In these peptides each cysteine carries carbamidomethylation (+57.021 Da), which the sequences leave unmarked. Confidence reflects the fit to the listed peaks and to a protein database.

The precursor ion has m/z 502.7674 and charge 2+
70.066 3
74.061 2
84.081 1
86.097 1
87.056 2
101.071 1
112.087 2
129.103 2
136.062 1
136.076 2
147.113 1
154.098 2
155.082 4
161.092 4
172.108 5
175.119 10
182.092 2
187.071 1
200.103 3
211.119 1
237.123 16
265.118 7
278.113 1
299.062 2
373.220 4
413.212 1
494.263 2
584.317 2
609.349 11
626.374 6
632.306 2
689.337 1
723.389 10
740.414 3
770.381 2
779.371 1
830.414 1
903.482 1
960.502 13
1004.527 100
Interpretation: TYNPRPTR
Reliability: confident, 99%
Calculated mass: 1003.5199 Da; Cleavages seen: 5 of 7; Source protein: Pyruvate kinase 1 (CDC19, P00549); Residues: 305-312; Order taken from the database: P4-R5, P6-T7
Peak identities:
70.07,immonium P
74.06,a1
87.06,immonium N
112.09,immonium R-NH3
136.08,immonium Y
175.12,y1
237.12,a2
265.12,b2
373.22,y3
609.35,y5-NH3
626.37,y5
723.39,y6-NH3
740.41,y6
830.41,b7
903.48,y7
1004.53,p

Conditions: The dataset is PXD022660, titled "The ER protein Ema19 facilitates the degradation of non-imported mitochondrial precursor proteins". Species in the dataset: Chlamydomonas reinhardtii and Saccharomyces cerevisiae. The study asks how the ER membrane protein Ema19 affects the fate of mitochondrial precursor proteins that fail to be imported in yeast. The digestion used trypsin. MS instrument: Q Exactive HF. Peaks come from MaxQuant's processed lists, in which most multiply charged fragments are given as 1+.